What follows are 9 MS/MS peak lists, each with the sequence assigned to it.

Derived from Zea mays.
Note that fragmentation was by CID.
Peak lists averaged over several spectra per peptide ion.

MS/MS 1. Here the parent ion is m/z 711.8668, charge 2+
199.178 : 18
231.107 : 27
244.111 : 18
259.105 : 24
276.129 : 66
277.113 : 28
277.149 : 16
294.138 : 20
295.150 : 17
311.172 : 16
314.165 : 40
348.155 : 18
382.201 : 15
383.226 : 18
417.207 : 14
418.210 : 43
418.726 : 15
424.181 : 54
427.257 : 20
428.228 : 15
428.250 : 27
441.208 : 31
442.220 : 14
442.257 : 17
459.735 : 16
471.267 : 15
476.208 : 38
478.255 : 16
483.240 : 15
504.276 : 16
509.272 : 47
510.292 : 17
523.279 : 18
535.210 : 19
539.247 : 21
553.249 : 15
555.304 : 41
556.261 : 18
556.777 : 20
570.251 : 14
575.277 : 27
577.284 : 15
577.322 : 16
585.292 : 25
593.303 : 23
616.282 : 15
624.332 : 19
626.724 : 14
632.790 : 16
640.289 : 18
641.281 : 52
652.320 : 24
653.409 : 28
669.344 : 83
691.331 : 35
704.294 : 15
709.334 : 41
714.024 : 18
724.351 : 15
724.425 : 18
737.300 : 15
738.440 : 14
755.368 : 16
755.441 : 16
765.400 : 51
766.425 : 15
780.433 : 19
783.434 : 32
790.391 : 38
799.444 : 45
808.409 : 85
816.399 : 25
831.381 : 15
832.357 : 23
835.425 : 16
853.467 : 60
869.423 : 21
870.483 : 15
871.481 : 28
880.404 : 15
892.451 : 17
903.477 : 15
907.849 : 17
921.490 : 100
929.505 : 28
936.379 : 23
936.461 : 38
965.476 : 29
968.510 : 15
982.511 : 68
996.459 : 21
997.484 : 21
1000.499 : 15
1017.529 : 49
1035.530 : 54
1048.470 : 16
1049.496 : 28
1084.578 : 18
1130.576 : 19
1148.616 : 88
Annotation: 294.138 y2 +QF | 441.208 y3 +F | 570.251 y4 +E | 641.281 y5 +A | 996.459 y8 +QNL | 314.165 b3 +AEI | 427.257 b4 +L | 555.304 b5 +Q | 669.344 b6 +N | 853.467 b8 +LA | 982.511 b9 +E | 276.129 y2-H2O | 277.113 y2-NH3 | 424.181 y3-NH3 | 652.320 b6-NH3 | 765.400 b7-NH3 | 965.476 b9-NH3 | 348.155 int AEF | 476.208 int AEFQ
Sequence: AEILQNLAEFQF
Est. probability: 99%

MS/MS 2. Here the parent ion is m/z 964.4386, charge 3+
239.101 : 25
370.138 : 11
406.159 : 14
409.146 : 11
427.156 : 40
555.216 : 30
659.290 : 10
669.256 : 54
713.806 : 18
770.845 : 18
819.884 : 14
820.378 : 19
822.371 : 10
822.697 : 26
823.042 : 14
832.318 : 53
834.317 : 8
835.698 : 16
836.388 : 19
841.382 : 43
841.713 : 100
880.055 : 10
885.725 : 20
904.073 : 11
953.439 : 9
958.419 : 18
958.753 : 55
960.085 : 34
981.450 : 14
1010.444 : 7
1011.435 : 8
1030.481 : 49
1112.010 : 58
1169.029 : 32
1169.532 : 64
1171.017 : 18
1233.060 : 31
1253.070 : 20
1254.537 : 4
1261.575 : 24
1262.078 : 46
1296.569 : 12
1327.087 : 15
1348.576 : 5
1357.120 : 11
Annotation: 239.101 y2 +GY | 370.138 y3 +M | 427.156 y4 +G | 555.216 y5 +Q | 669.256 y6 +N | 832.318 y7 +Y | 1253.070 y24++ | 1296.569 y25++ +S | 836.388 b9 | 1010.444 b11 +SS | 713.806 b15++ | 819.884 b17++ +LV | 1030.481 b21++ | 1112.010 b22++ +Y | 1169.029 b23++ +N | 1233.060 b24++ +Q | 1261.575 b25++ +G | 1327.087 b26++ +M | 409.146 y4-H2O | 958.419 precursor-H2O+++ | 958.753 precursor-NH3+++ | 820.378 b17++ isotope | 1011.435 b11 isotope | 1169.532 b23++ isotope | 1262.078 b25++ isotope
Sequence: DAISPHGGTSSSSNQLVQHGVYNQGMGY
Est. probability: 90%

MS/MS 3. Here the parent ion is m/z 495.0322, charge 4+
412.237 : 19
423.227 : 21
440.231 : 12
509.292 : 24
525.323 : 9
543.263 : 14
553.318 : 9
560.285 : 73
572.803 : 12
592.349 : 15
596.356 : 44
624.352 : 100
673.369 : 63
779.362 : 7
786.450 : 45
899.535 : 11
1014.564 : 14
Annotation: 423.227 y3 +TFR | 560.285 y4 +H | 673.369 y5 +L | 786.450 y6 +L | 899.535 y7 +L | 1014.564 y8 +D | 624.352 b5 | 543.263 y4-NH3 | 596.356 a5 | 440.231 int RPW | 553.318 int IRPW
Sequence: AIRPWPLEDLLLHTFR
Est. probability: 90%

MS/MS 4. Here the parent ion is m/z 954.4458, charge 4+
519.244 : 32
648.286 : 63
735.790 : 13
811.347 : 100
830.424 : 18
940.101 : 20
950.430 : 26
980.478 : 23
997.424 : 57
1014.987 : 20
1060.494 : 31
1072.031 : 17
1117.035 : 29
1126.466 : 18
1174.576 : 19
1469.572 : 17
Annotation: 519.244 y4 | 648.286 y5 +E | 811.347 y6 +Y | 997.424 y7 +W | 1126.466 y8 +E | 1469.572 y12 | 830.424 b17++ | 980.478 b20++ +QGD | 1060.494 b21++ +C[Carbamidomethyl] | 1117.035 b22++ +I
Sequence: AGAPVDQTIATLAAHLEQGDC[Carbamidomethyl]IIDGGNEWYENTER
Est. probability: 90%

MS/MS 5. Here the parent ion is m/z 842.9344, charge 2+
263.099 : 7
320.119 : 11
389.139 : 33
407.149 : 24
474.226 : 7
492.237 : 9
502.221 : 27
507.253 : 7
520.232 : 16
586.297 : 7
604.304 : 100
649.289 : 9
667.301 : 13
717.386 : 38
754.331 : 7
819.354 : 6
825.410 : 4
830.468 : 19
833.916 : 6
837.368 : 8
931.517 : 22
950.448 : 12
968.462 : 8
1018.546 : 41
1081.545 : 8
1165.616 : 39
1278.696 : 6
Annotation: 507.253 y5 | 604.304 y6 +P | 717.386 y7 +L | 830.468 y8 +L | 931.517 y9 +T | 1018.546 y10 +S | 1165.616 y11 +F | 1278.696 y12 +I | 263.099 b2 +DF | 320.119 b3 +G | 407.149 b4 +S | 520.232 b5 +I | 667.301 b6 +F | 754.331 b7 +S | 968.462 b9 +TL | 1081.545 b10 +L | 586.297 y6-H2O | 389.139 b4-H2O | 502.221 b5-H2O | 649.289 b6-H2O | 837.368 b8-H2O | 950.448 b9-H2O | 492.237 a5 | 833.916 precursor-H2O++
Sequence: DFGSIFSTLLPGTMAK
Est. probability: 99%

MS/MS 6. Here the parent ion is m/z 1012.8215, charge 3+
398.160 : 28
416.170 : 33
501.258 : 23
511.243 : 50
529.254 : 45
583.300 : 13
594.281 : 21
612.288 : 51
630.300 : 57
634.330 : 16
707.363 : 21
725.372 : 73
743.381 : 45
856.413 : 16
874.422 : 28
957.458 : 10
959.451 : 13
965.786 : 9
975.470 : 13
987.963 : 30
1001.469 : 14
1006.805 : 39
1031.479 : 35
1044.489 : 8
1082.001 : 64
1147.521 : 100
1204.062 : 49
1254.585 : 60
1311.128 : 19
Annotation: 634.330 y6 | 959.451 y18++ | 987.963 y19++ +G | 1031.479 y20++ +S | 1082.001 y21++ +T | 1147.521 y22++ +M | 1204.062 y23++ +I | 1254.585 y24++ +T | 1311.128 y25++ +L | 416.170 b5 | 529.254 b6 +L | 630.300 b7 +T | 743.381 b8 +I | 874.422 b9 +M | 975.470 b10 +T | 398.160 b5-H2O | 511.243 b6-H2O | 612.288 b7-H2O | 725.372 b8-H2O | 856.413 b9-H2O | 957.458 b10-H2O | 1044.489 b11-H2O | 501.258 a6 | 1006.805 precursor-H2O+++
Sequence: AADGTLTIMTSGTDEALHC[Carbamidomethyl]TGSVLSALSEK
Est. probability: 90%

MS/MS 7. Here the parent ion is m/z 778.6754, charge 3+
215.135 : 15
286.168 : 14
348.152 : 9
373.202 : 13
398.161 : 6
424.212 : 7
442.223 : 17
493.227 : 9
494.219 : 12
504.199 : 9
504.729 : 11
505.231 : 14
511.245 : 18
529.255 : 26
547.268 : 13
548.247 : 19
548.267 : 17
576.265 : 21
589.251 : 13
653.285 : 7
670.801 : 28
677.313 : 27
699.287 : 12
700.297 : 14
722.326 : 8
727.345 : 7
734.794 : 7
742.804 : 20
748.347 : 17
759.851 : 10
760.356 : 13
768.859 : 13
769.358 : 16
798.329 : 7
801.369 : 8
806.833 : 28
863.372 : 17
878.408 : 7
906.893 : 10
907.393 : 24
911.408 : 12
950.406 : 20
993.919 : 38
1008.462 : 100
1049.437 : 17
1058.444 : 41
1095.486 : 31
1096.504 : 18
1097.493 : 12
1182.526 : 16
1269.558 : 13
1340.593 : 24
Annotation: 801.369 y7 | 589.251 y11++ | 699.287 y13++ +GY | 742.804 y14++ +S | 806.833 y15++ +Q | 863.372 y16++ +L | 906.893 y17++ +S | 950.406 y18++ +S | 993.919 y19++ +S | 1058.444 y20++ +E | 348.152 b3 +AFE | 722.326 b7 | 798.329 y15-NH3++ | 1049.437 y20-H2O++ | 504.199 b5-H2O
Sequence: AFESSSLQSGYSSSDSQQSSHK
Est. probability: 99%

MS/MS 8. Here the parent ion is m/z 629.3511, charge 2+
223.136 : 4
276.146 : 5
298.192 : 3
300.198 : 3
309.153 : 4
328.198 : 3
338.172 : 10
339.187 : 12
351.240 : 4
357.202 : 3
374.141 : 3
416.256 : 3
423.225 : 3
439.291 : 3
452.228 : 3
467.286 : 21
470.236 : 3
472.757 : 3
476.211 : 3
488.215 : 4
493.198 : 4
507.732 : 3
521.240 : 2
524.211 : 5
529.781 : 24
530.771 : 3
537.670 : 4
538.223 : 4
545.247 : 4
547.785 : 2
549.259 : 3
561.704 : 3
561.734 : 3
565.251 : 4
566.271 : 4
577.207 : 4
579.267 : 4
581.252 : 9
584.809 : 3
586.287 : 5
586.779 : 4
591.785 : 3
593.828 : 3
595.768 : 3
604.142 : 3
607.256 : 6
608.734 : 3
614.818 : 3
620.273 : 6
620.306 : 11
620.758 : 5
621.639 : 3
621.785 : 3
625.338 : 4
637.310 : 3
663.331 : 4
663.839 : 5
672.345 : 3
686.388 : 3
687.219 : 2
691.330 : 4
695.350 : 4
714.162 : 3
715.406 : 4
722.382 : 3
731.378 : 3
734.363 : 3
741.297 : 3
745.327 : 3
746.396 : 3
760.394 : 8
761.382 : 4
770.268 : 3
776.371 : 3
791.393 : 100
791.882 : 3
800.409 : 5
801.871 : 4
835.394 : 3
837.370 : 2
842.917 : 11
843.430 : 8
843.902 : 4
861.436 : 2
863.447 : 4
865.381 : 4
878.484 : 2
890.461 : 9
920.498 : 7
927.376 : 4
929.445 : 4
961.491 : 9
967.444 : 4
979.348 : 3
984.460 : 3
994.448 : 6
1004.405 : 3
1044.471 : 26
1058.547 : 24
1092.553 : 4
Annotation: 338.172 y2 +YR | 581.252 y5 +GAN[Deamidated] | 791.393 y7 +PL | 890.461 y8 +V | 961.491 y9 +A | 1058.547 y10 +P | 529.781 y10++ | 593.828 y11++ +K | 467.286 b5 | 920.498 b10 | 472.757 y9-NH3++ | 452.228 b10-NH3++ | 439.291 a5
Sequence: AKPAVPLGAN[Deamidated]YR
Est. probability: 99%

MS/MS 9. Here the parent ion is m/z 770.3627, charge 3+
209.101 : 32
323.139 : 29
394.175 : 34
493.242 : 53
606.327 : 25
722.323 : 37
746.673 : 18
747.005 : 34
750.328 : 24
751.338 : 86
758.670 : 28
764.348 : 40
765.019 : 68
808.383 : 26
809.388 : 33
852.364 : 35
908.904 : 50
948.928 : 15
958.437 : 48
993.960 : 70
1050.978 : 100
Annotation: 751.338 y12++ | 852.364 y14++ +SD | 908.904 y15++ +I | 958.437 y16++ +V | 993.960 y17++ +A | 1050.978 y18++ +N | 746.673 y19+++ +H | 209.101 b2 +AH | 323.139 b3 +N | 394.175 b4 +A | 493.242 b5 +V | 606.327 b6 +I | 808.383 b8 +SD | 764.348 precursor-H2O+++ | 747.005 y19+++ isotope
Sequence: AHNAVISDMRPGVNWMDMHK
Est. probability: 90%